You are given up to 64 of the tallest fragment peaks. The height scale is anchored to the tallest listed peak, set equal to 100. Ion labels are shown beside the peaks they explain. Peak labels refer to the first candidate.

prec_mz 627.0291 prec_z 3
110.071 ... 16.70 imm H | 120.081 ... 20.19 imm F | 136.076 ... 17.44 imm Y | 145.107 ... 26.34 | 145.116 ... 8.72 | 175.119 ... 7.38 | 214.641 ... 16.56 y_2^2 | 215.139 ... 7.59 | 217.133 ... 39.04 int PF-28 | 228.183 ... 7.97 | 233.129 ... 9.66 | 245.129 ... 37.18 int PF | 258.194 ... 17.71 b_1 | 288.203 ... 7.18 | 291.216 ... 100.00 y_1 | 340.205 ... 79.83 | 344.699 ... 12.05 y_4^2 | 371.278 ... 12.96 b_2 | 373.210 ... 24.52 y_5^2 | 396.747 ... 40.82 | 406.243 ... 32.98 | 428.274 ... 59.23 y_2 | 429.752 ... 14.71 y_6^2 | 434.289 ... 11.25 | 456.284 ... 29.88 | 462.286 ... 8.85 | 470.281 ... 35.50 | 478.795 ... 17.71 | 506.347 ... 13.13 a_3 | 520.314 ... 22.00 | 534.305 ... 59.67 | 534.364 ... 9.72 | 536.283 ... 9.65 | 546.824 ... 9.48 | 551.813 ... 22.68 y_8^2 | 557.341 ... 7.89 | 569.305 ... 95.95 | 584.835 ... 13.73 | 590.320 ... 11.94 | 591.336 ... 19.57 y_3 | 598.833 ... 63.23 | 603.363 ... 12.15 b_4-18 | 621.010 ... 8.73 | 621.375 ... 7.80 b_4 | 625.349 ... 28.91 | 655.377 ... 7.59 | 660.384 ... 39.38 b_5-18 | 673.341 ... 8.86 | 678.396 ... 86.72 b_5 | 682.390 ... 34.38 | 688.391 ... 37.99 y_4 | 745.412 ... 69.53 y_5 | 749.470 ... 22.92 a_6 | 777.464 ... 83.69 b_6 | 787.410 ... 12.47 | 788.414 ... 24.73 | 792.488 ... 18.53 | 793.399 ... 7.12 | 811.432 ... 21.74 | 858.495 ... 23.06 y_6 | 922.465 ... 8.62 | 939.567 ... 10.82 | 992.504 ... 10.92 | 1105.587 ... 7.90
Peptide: [iTRAQ4plex]-LLYSGVPFLGPYHK[iTRAQ4plex]
Estimated probability: 99%
Mods: an iTRAQ 4-plex tag on the N-terminus and an iTRAQ 4-plex tag on K14; Monoisotopic mass: 1878.0647 Da; Precursor mass error: +0.4 ppm; Explained intensity: 49%; Backbone bonds with an ion: 11 of 13; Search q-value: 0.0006; Organism: Homo sapiens

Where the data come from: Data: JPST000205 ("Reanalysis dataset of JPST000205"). The sample comes from Homo sapiens. Sample details: strain: HCT116; material: cells; health: colorectal cancer; itraq mix: metastatic clone (116, 117) vs non-metastatic parent clone (114, 115). The proteins were cleaved with trypsin. Acquired on LTQ Orbitrap Velos.